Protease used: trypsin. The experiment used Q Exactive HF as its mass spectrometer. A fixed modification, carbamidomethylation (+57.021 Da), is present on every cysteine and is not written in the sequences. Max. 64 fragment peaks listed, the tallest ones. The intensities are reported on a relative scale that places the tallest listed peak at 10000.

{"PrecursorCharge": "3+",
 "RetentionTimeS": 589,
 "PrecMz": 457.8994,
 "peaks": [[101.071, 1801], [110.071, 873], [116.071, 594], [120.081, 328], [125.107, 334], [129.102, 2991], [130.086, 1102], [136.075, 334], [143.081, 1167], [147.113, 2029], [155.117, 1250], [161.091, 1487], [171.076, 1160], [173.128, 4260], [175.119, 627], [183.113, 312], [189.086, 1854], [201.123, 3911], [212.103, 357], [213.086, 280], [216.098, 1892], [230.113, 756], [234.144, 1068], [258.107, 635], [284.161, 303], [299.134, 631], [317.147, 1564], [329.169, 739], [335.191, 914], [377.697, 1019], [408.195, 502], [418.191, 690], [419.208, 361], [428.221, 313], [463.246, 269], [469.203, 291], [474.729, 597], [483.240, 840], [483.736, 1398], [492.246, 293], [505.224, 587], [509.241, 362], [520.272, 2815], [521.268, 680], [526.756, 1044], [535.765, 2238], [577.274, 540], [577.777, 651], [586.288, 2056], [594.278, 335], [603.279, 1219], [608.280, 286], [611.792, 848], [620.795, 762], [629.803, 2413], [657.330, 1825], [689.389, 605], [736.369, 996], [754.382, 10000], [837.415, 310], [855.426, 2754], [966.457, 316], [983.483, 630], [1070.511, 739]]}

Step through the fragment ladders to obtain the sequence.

The precursor is at m/z 457.8994, its charge is 3+, and its neutral mass is 1370.676 Da.

y-ion series, C-terminus onward, starting at 19.018 (water plus a proton):
y1 147.113: +128.095 = K
y2 234.144: +87.031 = S
y3 335.191: +101.047 = T
y4 463.246: +128.055 = Q
y5 520.272: +57.026 = G
y6 657.330: +137.058 = H
y7 754.382: +97.052 = P
y8 855.426: +101.044 = T
y9 983.483: +128.057 = Q
y10 1070.511: +87.028 = S
Whole peptide (MH+) minus the last y ion: 301.17 = residues left unassigned

Sequence with mass gaps: {301.17}SQTPHGQTSK.

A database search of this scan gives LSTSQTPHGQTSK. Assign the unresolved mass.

Gap 301.17 -> LST (301.164)
The whole peptide comes to 1370.679 Da, against 1370.676 measured.

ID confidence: 0.99
Fragment assignments:
m/z 101.071: Imm-Q
m/z 110.071: Imm-H
m/z 129.102: y1-H2O
m/z 130.086: y1-NH3
m/z 147.113: y1
m/z 161.091: ST-CO internal
m/z 171.076: ST-H2O internal
m/z 173.128: a2
m/z 183.113: b2-H2O
m/z 189.086: ST internal
m/z 201.123: b2
m/z 212.103: QT-H2O internal
m/z 216.098: SQ internal
m/z 230.113: QT internal
m/z 234.144: y2
m/z 284.161: b3-H2O
m/z 299.134: TSQ-H2O internal
m/z 317.147: TSQ internal
m/z 329.169: y6++
m/z 335.191: y3
m/z 377.697: y7++
m/z 418.191: TSQT internal
m/z 419.208: y8-H2O++
m/z 428.221: y8++
m/z 463.246: y4
m/z 483.240: y9-H2O++
m/z 483.736: y9-NH3++
m/z 492.246: y9++
m/z 520.272: y5
m/z 526.756: y10-H2O++
m/z 535.765: y10++
m/z 577.274: y11-H2O++
m/z 577.777: y11-NH3++
m/z 586.288: y11++
m/z 608.280: PHGQTS internal
m/z 620.795: y12-H2O++
m/z 629.803: y12++
m/z 657.330: y6
m/z 736.369: y7-H2O
m/z 754.382: y7
m/z 837.415: y8-H2O
m/z 855.426: y8
m/z 966.457: y9-NH3
m/z 983.483: y9
m/z 1070.511: y10